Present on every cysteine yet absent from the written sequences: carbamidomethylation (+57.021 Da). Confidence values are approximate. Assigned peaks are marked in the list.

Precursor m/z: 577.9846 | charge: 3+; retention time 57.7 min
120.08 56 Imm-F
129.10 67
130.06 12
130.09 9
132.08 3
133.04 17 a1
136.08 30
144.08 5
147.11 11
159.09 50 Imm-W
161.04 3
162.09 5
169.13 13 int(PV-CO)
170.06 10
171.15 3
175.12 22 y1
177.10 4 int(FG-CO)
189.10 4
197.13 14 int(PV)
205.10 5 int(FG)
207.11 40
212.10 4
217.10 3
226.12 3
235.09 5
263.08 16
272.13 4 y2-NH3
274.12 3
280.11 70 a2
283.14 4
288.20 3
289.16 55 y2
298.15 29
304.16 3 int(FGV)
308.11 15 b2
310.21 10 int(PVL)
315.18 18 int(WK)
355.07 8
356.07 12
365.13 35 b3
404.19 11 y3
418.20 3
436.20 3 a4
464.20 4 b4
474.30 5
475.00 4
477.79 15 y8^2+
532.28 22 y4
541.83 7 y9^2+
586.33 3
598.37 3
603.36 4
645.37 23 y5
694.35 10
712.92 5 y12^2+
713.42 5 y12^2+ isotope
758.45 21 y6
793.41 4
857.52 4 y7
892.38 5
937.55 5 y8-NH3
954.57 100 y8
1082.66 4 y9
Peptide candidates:
  CFGVWKPVLLKN(deam)NR | very strong, 98%
Mods: deamidation on N12
Calculated mass: 1730.9290 Da
Precursor error: +1.7 ppm
Share of listed intensity explained: 65%
Backbone bonds with an ion: 12 of 13
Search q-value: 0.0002
Protein: Platelet-derived growth factor (PDGF) family profile domain-containing protein (DPMN_116218, A0A9D4QTC7)
Taxon: Dreissena polymorpha
Order taken from the database: C1-F2

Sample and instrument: Sample: Dreissena polymorpha. Proteolytic enzyme: trypsin. MS used: Q Exactive HF.